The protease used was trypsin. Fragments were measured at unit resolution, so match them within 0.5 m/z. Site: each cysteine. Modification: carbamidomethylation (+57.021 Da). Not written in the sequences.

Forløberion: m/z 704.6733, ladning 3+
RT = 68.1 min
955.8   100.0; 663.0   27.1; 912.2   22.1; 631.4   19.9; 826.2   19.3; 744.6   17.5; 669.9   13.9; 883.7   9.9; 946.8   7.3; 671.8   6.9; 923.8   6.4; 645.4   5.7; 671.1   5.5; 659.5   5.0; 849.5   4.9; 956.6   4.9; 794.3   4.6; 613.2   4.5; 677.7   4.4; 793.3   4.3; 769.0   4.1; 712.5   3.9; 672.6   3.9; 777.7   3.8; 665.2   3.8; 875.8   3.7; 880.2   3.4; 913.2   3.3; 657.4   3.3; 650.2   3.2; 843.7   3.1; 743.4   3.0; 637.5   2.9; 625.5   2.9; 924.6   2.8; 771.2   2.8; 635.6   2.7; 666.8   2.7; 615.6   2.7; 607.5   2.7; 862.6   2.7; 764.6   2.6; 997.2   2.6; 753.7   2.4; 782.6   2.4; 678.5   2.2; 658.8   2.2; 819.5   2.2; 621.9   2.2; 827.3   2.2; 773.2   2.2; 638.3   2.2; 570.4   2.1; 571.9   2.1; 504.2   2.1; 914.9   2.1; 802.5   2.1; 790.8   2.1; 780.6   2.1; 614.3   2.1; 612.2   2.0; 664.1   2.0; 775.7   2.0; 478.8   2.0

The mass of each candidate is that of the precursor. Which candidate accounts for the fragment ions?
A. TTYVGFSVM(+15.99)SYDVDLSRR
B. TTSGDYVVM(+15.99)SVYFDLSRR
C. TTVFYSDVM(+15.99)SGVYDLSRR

Choose B, TTSGDYVVM(+15.99)SVYFDLSRR.

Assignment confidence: 0.99
Annotated peaks: y(16)-H2O+++ 631.4, y(12)++ 744.6, y(6) 793.3, y(13)++ 826.2, y(14)++ 883.7, y(15)++ 912.2, y(16)++ 955.8